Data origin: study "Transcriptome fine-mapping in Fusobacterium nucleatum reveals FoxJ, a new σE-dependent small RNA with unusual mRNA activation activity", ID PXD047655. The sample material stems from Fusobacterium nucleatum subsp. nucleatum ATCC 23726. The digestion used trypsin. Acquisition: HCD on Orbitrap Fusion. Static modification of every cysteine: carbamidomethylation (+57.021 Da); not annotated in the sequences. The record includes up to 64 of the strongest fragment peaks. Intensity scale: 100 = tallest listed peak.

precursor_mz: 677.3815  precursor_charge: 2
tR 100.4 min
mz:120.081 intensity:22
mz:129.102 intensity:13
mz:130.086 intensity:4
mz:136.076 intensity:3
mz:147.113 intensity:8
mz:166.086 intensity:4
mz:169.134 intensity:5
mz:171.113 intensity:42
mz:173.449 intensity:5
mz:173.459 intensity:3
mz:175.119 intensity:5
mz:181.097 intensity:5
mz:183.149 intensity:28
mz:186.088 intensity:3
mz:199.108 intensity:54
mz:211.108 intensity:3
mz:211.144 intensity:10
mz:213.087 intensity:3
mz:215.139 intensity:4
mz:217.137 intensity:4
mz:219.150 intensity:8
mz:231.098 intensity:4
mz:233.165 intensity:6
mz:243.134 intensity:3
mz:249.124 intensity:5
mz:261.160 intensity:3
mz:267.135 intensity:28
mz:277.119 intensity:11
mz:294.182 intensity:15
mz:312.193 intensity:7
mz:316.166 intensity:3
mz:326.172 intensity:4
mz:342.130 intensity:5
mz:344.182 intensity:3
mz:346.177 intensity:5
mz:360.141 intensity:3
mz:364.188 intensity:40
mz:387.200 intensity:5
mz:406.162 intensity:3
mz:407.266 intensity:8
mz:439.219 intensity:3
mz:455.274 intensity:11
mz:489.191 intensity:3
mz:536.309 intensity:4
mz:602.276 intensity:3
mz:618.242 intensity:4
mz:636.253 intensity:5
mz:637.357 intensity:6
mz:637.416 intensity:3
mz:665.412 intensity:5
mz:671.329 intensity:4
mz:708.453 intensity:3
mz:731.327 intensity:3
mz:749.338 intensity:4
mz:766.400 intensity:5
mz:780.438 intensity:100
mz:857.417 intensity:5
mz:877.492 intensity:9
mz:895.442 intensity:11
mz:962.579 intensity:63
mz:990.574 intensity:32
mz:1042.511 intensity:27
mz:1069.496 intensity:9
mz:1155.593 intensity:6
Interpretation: ANLRPIDPIPTF
Confidence: 0.99
Molecular formula: C63H100N16O17
Calculated monoisotopic mass: 1352.7452 Da
Explained intensity: 46%
Protein: Peptidase, M23 family (HMPREF0397_1428, D5RDZ3)
Residues: 408-419
Protein's organism: Fusobacterium nucleatum
Neutral mass: 1352.748 Da
Annotated peaks:
imm(F) 120.081
y1 166.086
b2 186.088
y2-H2O 249.124
y2 267.135
internal PID 326.172
y3-H2O 346.177
y3 364.188
b4 455.274
a6 637.416
b6 665.412
b7 780.438
b8 877.492
a9 962.579
b9 990.574
Probable second peptide in the scan: TPIFEETELFK, charge 2, m/z 677.35; its peaks: y1 147.113, b2 199.108, y2 294.182, b3 312.193, y3 407.266, y4 536.309, y5 637.357, y6 766.400, y7 895.442, y8 1042.511, y9 1155.593